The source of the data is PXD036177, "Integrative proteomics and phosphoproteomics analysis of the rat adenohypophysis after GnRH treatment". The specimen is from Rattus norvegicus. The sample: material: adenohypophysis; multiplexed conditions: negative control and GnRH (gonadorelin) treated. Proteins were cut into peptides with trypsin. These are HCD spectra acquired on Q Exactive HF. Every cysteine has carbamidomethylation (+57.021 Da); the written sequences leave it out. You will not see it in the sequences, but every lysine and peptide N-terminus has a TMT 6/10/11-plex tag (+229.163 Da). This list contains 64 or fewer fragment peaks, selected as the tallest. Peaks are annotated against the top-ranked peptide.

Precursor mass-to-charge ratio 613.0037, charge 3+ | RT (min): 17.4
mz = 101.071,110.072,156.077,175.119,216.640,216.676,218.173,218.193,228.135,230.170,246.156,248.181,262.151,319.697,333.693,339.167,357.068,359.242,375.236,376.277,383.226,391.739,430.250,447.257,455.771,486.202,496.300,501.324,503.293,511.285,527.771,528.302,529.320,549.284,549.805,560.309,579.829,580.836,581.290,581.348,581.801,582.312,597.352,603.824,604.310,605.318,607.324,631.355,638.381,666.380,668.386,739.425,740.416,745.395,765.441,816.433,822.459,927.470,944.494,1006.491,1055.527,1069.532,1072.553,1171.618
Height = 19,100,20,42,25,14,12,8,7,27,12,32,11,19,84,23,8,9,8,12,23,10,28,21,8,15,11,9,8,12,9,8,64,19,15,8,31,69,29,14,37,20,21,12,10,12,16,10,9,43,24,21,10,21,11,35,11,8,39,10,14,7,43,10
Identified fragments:
  175.119 y1
  262.151 y2
  375.236 y3
  503.293 y4
  631.355 y5
  745.395 y6
  816.433 y7
  944.494 y8
  1072.553 y9
  1171.618 y10
  430.250 b2
  529.320 b3
  666.380 b4
  333.693 b4^2+
  765.441 b5
  383.226 b5^2+
  447.257 b6^2+
  511.285 b7^2+
  603.824 b9^2+
  927.470 y8-NH3
  1055.527 y9-NH3
  527.771 y9-H2O^2+
  501.324 a3
  638.381 a4
  607.324 p-NH3^3+
  228.135 VQ internal
  101.071 Q immonium
  110.072 H immonium
  230.170 whole tag
Possible peptides:
* AEVHVQQANQQLSR [0.99]
Modifications: only the fixed ones; Formula: C74[13C]4H130N25[15N]O25; Calculated monoisotopic mass: 1835.9805 Da; Error: +4.8 ppm; Intensity explained: 55%; Cleavages seen: 12 of 13; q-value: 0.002; Protein: Syntaxin-7 (Stx7, O70257); Location: 213-226; Taxon: Rattus norvegicus; Specificity: one end was not made by the enzyme; Stretches of unproven order: A1-E2